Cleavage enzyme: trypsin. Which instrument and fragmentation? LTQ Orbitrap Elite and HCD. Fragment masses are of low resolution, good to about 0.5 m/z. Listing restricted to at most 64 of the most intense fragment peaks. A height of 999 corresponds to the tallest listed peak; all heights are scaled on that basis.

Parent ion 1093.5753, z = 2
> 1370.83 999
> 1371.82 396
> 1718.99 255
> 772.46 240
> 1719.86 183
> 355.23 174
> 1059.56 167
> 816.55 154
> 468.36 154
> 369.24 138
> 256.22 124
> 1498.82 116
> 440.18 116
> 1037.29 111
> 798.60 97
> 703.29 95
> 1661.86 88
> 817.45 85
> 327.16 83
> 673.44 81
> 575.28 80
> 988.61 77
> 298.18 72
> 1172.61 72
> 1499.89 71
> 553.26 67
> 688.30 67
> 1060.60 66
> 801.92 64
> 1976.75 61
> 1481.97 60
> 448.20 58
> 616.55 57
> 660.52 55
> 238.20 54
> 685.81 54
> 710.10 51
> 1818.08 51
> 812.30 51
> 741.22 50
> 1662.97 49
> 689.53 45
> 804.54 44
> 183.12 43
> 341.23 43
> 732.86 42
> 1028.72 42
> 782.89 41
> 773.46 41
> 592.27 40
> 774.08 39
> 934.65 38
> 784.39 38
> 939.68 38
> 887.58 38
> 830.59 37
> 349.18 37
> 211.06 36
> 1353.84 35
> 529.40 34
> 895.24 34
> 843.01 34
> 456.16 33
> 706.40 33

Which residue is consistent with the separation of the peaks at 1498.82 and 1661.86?
Measured gap 163.04 versus residue mass 163.06: a match to tyrosine (Y).

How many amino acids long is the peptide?
Residue count: 21.

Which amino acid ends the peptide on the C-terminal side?
Residue: arginine (R).

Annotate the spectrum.
616.55 is y5 | 673.44 is y6 | 772.46 is y7 | 887.58 is y8 | 1059.56 is y10 | 1172.61 is y11 | 1370.83 is y13 | 685.81 is y13(2+) | 1498.82 is y14 | 1661.86 is y15 | 1718.99 is y16 | 1818.08 is y17 | 1037.29 is y20(2+) | 211.06 is b2 | 298.18 is b3 | 369.24 is b4 | 468.36 is b5 | 688.30 is b7 | 816.55 is b8 | 1353.84 is y13-17 | 798.60 is b8-18 | 183.12 is a2 | 341.23 is a4 | 440.18 is a5 | 660.52 is a7 | 773.46 is y7 13C | 817.45 is b8 13C | 1060.60 is y10 13C | 1371.82 is y13 13C | 1499.89 is y14 13C | 1662.97 is y15 13C | 1719.86 is y16 13C

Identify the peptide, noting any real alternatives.
IPSAVGYQPTLATDVGALQER 0.99

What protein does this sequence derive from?
ATP synthase subunit beta (atpD, B8I579, Ruminiclostridium cellulolyticum), residues 265 to 285.

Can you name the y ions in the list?
y5, y6, y7, y8, y10, y11, y13, y14, y15, y16, y17 and y20.